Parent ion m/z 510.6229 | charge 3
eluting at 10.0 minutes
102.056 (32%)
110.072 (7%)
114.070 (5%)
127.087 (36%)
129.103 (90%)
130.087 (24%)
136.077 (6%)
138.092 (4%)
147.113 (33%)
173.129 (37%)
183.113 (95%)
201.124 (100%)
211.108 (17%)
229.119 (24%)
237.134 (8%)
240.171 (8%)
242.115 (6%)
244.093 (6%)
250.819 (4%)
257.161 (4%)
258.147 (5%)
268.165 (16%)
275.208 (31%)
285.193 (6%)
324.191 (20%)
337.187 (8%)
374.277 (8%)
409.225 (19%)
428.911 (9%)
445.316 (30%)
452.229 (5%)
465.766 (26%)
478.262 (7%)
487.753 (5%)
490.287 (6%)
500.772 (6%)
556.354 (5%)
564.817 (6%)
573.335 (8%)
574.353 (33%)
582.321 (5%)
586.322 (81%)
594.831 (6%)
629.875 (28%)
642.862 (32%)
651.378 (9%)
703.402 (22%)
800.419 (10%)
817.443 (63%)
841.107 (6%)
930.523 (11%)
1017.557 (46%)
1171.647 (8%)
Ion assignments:
- y1-H2O, 129.103
- y7, 817.443
- y9, 1017.557
- y1, 147.113
- y5, 574.353
- imm E, 102.056
- y2, 275.208
- y4, 445.316
- y11^2, 629.875
- y8^2, 465.766
- y1-NH3, 130.087
- y6, 703.402
- y7^2, 409.225
- y8, 930.523
- y7-NH3, 800.419
- y10^2, 573.335
- y3, 374.277
- y9-NH3^2, 500.772
- y10-NH3^2, 564.817
- b5-H2O, 582.321
- y5-H2O, 556.354
Suggested sequence: (carb)-EVLKSLNEEAVKK, 60%; or EVLK(carb)SLNEEAVKK, 40%
The fragments leave the site open.
Protein match: Alpha-2-macroglobulin (A2M, P01023); Neutral mass: 1528.847 Da

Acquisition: Species of origin: Homo sapiens. Digestion enzyme: trypsin. Fragmentation technique: HCD.